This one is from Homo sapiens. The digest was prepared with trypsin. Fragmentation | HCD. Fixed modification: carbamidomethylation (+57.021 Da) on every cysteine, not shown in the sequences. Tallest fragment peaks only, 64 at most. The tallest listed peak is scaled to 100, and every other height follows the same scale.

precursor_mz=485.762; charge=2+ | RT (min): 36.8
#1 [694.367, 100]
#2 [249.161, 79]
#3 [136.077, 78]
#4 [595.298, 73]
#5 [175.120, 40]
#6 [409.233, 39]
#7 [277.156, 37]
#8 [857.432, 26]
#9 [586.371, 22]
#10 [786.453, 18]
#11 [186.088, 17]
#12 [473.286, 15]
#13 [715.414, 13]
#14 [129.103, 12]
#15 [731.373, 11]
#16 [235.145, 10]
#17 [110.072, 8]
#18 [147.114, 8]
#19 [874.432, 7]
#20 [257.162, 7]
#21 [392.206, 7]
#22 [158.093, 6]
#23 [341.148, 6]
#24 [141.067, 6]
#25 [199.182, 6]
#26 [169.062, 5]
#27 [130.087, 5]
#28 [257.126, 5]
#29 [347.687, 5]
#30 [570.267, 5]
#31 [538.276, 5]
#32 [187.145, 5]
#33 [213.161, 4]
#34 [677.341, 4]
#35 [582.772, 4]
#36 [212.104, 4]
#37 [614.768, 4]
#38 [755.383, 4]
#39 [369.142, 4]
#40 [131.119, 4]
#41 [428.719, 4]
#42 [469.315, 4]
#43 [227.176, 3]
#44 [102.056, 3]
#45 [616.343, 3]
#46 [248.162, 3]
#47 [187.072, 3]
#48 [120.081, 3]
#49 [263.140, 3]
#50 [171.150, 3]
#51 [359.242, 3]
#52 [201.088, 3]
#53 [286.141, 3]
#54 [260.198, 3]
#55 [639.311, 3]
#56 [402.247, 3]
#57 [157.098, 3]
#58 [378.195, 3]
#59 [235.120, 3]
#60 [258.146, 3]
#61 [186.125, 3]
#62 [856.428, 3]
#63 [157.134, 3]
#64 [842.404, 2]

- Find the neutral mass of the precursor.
  Applying (m/z − 1.00728) × 2 yields 969.509 Da.

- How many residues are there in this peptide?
  8 residues in total.

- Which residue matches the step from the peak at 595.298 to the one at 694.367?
  The residue matching the gap of 99.069 is valine (V), residue mass 99.068.

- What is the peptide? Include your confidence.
  #1 LYVGEPHR (confidence 99%)

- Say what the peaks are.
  {"immonium E": 102.056, "immonium H": 110.072, "internal VG-CO": 129.103, "immonium Y": 136.077, "internal VG": 157.098, "y1-NH3": 158.093, "internal GE-H2O": 169.062, "y1": 175.120, "internal GE": 187.072, "internal PH": 235.120, "internal YV-CO": 235.145, "a2": 249.161, "internal YV": 263.140, "b2": 277.156, "internal VGE": 286.141, "y6++": 347.687, "y3-NH3": 392.206, "y3": 409.233, "y4": 538.276, "y5": 595.298, "y6-NH3": 677.341, "y6": 694.367, "y7": 857.432}
Probably co-isolated: ANAEIAQVR (2+, m/z 486.27): b2 186.088, b3 257.126, y3 402.247, y4 473.286, y5 586.371, y6 715.414, y7 786.453